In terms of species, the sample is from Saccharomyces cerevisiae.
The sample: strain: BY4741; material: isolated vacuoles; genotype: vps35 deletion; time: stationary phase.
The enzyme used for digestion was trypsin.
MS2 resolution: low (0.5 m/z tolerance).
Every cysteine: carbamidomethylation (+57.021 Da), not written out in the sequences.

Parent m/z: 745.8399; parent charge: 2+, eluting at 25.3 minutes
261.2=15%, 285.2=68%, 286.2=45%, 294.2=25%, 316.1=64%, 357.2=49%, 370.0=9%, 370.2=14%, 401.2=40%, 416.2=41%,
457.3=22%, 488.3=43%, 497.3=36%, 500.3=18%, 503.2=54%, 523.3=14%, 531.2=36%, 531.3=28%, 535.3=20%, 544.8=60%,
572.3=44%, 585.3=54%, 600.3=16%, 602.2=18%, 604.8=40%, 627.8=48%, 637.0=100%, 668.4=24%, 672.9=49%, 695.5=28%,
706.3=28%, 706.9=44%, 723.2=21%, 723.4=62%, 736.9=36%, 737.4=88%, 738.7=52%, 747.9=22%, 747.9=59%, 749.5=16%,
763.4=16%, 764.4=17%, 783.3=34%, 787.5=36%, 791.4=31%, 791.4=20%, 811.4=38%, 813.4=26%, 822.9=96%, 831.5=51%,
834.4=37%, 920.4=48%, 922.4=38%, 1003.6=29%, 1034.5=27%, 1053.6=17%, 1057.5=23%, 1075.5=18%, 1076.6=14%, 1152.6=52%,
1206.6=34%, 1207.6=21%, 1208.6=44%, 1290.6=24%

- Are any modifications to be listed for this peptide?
  No, there is none to report.

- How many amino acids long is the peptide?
  Length: 11 residues.

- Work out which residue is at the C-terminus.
  K, lysine.

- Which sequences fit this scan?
  HFMDFLENYFK - 99%

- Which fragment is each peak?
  {"b2": 285.2, "y2": 294.2, "b3": 416.2, "y3": 457.3, "b4": 531.2, "y10-H2O++": 668.4, "parent-H2O++": 736.9, "a6": 763.4, "b6": 791.4, "y6": 813.4, "b7": 920.4, "b8": 1034.5, "y8-H2O": 1057.5, "y8": 1075.5, "y8 M+1": 1076.6, "y9": 1206.6, "y9 M+1": 1207.6}

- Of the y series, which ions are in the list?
  y2, y3, y6, y8 and y9.

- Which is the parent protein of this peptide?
  Pheromone-processing carboxypeptidase KEX1 (KEX1, P09620), residues 172 to 182.

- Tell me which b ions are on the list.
  b2, b3, b4, b6, b7 and b8.